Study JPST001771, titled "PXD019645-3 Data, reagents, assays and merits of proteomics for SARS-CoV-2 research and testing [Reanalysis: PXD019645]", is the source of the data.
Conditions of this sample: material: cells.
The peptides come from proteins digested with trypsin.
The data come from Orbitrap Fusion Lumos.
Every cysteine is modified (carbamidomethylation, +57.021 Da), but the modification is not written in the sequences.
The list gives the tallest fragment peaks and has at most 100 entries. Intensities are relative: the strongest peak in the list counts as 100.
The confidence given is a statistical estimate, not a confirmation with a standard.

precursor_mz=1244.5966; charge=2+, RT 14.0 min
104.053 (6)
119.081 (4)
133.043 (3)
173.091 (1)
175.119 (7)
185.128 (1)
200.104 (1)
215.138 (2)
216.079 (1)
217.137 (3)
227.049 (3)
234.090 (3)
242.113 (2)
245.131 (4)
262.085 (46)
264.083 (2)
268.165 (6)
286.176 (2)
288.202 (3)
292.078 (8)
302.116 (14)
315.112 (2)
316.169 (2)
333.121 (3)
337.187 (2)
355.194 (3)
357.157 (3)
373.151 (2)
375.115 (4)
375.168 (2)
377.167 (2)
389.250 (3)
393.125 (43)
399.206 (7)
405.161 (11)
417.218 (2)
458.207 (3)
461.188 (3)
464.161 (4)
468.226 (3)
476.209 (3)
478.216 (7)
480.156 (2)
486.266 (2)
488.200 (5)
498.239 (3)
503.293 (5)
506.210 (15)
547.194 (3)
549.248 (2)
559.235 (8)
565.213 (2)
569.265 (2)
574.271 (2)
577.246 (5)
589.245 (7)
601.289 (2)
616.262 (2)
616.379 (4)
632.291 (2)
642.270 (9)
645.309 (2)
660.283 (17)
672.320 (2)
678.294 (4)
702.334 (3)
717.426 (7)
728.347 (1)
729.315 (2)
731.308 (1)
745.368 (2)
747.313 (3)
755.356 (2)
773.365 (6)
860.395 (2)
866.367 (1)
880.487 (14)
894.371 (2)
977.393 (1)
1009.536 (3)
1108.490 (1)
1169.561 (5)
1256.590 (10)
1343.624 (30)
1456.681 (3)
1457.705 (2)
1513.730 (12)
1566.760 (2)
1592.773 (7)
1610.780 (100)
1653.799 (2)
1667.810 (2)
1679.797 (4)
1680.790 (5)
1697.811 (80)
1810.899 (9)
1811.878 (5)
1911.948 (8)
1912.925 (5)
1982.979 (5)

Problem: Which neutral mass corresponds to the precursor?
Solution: Computed: 2487.179 Da. Method: (m/z − 1.00728) × 2.

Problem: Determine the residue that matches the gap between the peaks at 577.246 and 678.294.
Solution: The gap equals 101.048 and corresponds to threonine (T), which has a residue mass of 101.048.

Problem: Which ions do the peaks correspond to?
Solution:
  175.119 y1
  288.202 y2
  389.250 y3
  503.293 y4
  616.379 y5
  717.426 y6
  880.487 y7
  1009.536 y8
  1169.561 y9
  1256.590 y10
  1343.624 y11
  672.320 y11++
  1513.730 y13
  1610.780 y14
  1697.811 y15
  1810.899 y16
  1911.948 y17
  1982.979 y18
  262.085 b2
  393.125 b3
  506.210 b4
  577.246 b5
  678.294 b6
  486.266 y4-NH3
  1592.773 y14-H2O
  1679.797 y15-H2O
  1680.790 y15-NH3
  375.115 b3-H2O
  488.200 b4-H2O
  559.235 b5-H2O
  660.283 b6-H2O
  773.365 b7-H2O
  860.395 b8-H2O
  234.090 a2
  478.216 a4
  549.248 a5
  173.091 int AT
  185.128 int IA
  215.138 int TI
  217.137 int MI-CO
  242.113 int SPG
  245.131 int MI
  264.083 int CM-CO
  268.165 int PGI
  286.176 int IAT
  292.078 int CM
  316.169 int MIA
  355.194 int ISPG
  405.161 int CMI
  417.218 int MIAT
  104.053 imm M
  133.043 imm C(cam)

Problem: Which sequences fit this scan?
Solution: TCMIATISPGISSCEYTLNTLR
Assignment confidence: 99%